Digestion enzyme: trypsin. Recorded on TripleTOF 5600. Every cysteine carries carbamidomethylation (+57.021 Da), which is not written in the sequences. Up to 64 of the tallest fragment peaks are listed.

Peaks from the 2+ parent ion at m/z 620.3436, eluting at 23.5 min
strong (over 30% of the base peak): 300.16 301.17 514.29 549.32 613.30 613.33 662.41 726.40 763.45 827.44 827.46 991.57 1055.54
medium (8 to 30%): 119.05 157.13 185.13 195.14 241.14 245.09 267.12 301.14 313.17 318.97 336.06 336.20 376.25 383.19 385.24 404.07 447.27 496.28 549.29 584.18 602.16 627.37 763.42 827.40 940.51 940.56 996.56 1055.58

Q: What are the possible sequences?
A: {"ALDITLPM[Oxidation]PPR": "99%"}

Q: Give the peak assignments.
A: y(5) 613.30, y(7) 827.44, b(3) 300.16, y(6) 726.40, b(5) 514.29, y(9) 1055.54, b(5)-H2O 496.28, b(6) 627.37, a(2) 157.13, b(2) 185.13, y(8) 940.51